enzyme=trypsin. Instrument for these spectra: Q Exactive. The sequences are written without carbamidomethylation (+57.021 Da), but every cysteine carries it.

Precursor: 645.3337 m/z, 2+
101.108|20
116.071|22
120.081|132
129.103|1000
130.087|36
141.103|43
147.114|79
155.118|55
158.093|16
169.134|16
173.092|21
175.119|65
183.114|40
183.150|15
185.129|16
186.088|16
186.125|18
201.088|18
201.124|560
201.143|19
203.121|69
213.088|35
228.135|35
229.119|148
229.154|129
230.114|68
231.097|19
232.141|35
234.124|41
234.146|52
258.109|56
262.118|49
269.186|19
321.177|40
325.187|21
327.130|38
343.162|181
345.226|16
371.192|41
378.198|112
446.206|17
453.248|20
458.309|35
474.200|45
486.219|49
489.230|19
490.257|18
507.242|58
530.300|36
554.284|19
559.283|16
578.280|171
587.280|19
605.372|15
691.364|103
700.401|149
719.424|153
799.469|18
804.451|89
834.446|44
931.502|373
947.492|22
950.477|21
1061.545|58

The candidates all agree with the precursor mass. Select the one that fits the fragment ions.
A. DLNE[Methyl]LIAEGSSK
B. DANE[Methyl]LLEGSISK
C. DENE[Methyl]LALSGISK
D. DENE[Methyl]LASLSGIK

A, i.e. DLNE[Methyl]LIAEGSSK.

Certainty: 90%
Peak identities: [(147.11, "y1"), (234.15, "y2"), (321.18, "y3"), (378.20, "y4"), (507.24, "y5"), (578.28, "y6"), (691.36, "y7"), (804.45, "y8"), (947.49, "y9"), (1061.55, "y10"), (229.12, "b2"), (343.16, "b3"), (486.22, "b4"), (129.10, "y1-H2O"), (130.09, "y1-NH3"), (489.23, "y5-H2O"), (201.12, "a2"), (258.11, "int. AEG"), (371.19, "int. LNE[Methyl]"), (101.11, "immonium K")]